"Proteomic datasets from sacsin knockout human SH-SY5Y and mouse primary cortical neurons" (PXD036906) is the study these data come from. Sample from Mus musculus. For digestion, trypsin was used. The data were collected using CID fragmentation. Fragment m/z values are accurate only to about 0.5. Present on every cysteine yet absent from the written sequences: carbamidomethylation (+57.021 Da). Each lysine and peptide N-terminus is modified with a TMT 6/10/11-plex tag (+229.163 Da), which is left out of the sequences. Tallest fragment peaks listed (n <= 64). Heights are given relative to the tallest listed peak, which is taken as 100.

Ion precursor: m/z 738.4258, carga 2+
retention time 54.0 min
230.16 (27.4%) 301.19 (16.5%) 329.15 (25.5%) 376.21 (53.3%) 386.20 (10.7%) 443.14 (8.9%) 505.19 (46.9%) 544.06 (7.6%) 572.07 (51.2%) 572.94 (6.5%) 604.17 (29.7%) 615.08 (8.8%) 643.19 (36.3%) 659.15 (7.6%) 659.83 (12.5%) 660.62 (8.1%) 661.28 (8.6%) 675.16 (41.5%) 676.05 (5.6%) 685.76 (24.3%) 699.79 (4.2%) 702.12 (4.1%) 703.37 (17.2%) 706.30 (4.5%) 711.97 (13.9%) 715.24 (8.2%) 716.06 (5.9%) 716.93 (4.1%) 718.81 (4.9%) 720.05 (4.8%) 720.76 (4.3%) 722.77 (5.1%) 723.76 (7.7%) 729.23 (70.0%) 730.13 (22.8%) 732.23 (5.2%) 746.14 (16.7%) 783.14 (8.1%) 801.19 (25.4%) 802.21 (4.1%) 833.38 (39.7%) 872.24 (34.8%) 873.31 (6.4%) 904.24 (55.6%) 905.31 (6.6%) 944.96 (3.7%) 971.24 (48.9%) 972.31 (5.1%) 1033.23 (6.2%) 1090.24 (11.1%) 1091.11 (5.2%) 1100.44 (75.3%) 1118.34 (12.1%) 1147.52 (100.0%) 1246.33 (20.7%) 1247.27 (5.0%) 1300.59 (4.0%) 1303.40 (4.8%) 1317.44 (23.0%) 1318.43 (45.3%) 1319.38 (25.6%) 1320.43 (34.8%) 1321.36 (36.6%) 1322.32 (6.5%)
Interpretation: VGGEASAAVEK (confidence 99%)
Modifications: only the fixed ones
Molecular formula: C58[13C]8H112N14[15N]2O21
Share of listed intensity explained: 67%
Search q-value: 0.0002
Protein: CDKN2AIP N-terminal-like protein (Cdkn2aipnl, Q9D211)
Position in protein: 2-12
Protein's organism: Mus musculus
Order taken from the database: none
Marked peaks: 376.21 -> y1, 505.19 -> y2, 604.17 -> y3, 675.16 -> y4, 746.14 -> y5, 833.38 -> y6, 904.24 -> y7, 1033.23 -> y8, 1090.24 -> y9, 1147.52 -> y10, 329.15 -> b1, 386.20 -> b2, 443.14 -> b3, 572.07 -> b4, 643.19 -> b5, 801.19 -> b7, 872.24 -> b8, 971.24 -> b9, 1100.44 -> b10, 783.14 -> b7-H2O, 301.19 -> a1, 544.06 -> a4, 615.08 -> a5, 702.12 -> a6, 729.23 -> p-H2O^2+, 572.94 -> b4 iso1, 676.05 -> y4 iso1, 802.21 -> b7 iso1, 873.31 -> b8 iso1, 905.31 -> y7 iso1, 972.31 -> b9 iso1, 1091.11 -> y9 iso1